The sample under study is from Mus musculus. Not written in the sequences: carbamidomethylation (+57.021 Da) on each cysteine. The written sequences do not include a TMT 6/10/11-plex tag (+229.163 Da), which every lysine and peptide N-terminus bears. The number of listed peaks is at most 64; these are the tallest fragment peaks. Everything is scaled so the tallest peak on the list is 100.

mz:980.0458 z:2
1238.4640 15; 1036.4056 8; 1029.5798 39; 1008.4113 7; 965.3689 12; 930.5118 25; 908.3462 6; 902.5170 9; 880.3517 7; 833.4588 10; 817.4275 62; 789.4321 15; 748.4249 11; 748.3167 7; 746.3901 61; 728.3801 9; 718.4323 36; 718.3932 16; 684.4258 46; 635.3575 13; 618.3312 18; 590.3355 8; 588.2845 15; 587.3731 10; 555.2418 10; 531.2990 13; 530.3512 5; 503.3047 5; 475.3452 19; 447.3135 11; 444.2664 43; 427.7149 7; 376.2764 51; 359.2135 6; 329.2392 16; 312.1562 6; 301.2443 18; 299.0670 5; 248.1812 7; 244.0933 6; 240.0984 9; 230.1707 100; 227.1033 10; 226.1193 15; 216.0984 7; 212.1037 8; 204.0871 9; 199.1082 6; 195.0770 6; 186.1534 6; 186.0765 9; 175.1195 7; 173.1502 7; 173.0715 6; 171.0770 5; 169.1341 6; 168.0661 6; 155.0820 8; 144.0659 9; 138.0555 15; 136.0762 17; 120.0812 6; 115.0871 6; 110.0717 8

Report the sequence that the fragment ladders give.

The precursor m/z of 980.0458 at charge 2+ translates to a neutral mass of 1958.077 Da.

y ladder from the C-terminus, baseline water + proton = 19.018:
y1 376.2764: +357.2586 = K(+229.16)
y2 475.3452: +99.0688 = V
y? 718.4323: +243.0871 = a gap, perhaps D + Q, or E + N, or G + W
y? 833.4588: +115.0265 = D
y? 1029.5798: +196.1210 = a gap, perhaps P + V
The gap from the last y ion to the whole peptide (MH+) is 929.50, which corresponds to a gap that this step does not resolve

Start at 1.007 (a proton) and follow the b series from the N-terminus:
b1 329.2392: +328.2319 = V with the terminal +229.16
b2 444.2664: +115.0272 = perhaps D
b3 531.2990: +87.0326 = S
b4 618.3312: +87.0322 = S
b5 746.3901: +128.0589 = Q
b6 817.4275: +71.0374 = A
b7 930.5118: +113.0843 = L/I

So far the sequence reads V<gap 115.0272>SSQAL<gap 196.1210>D<gap 243.0871>VK, with masses in place of the unread parts. Each L may be isoleucine.

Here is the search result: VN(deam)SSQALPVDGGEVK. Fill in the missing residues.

115.0272 Da is N(deam), whose residues add up to 115.027.
196.1210 Da is PV, whose residues add up to 196.121.
243.0871 Da is GGE, whose residues add up to 243.086.
Total: 1958.073 Da calculated, 1958.077 Da from the precursor.

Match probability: 99%
Assignments:
cleaved tag: 230.17
b(6): 817.43
b(5): 746.39
y(1): 376.28
b(2): 444.27
y(8): 1029.58
y(5): 718.43
b(7): 930.51
y(2): 475.35
a(1): 301.24
b(4): 618.33
b(1): 329.24
a(5): 718.39
a(6): 789.43
b(3): 531.30
y(6): 833.46
int. PVDGGE: 555.24
a(7): 902.52
b(5)-H2O: 728.38
a(4): 590.34
int. SQ: 216.10
int. PVD: 312.16
int. GGE: 244.09
a(3): 503.30